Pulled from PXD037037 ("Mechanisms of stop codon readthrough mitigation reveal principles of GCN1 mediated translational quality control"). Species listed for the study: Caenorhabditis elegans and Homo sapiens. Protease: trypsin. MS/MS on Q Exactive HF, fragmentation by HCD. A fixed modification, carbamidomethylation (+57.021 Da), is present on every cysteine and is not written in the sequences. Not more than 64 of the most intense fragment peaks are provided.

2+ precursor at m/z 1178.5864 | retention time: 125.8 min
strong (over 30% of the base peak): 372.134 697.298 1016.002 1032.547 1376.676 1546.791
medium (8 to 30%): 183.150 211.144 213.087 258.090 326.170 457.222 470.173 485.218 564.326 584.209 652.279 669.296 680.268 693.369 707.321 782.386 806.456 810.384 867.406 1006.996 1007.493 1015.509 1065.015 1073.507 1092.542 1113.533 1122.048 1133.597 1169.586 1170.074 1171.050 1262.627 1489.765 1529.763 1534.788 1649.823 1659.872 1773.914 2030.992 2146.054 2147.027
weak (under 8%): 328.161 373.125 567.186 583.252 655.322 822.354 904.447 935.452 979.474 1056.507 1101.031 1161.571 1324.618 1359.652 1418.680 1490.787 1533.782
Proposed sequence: IPDPCNIGLNETPEIENRFK
Match probability: 99%
Monoisotopic mass: 2355.1529 Da
Error: +2.3 ppm
Matched intensity: 81%
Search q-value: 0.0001
From protein: ATP synthase subunit d, mitochondrial (atp-5, Q17763)
Protein positions: 158-177
Assignments: 564.326 -> y4 | 693.369 -> y5 | 806.456 -> y6 | 1032.547 -> y8 | 1133.597 -> y9 | 1262.627 -> y10 | 1376.676 -> y11 | 1489.765 -> y12 | 1546.791 -> y13 | 1659.872 -> y14 | 1773.914 -> y15 | 2030.992 -> y17 | 1016.002 -> y17++ | 2146.054 -> y18 | 1073.507 -> y18++ | 1122.048 -> y19++ | 211.144 -> b2 | 326.170 -> b3 | 583.252 -> b5 | 697.298 -> b6 | 810.384 -> b7 | 867.406 -> b8 | 1324.618 -> b12 | 1015.509 -> y8-NH3 | 1359.652 -> y11-NH3 | 1529.763 -> y13-NH3 | 1006.996 -> y17-H2O++ | 1007.493 -> y17-NH3++ | 1065.015 -> y18-NH3++ | 1113.533 -> y19-NH3++ | 680.268 -> b6-NH3 | 183.150 -> a2 | 782.386 -> a7 | 1169.586 -> parent-H2O++ | 1170.074 -> parent-NH3++ | 213.087 -> internal PD | 258.090 -> internal PC | 372.134 -> internal PCN | 470.173 -> internal PDPC | 485.218 -> internal PCNI | 655.322 -> internal PCNIGL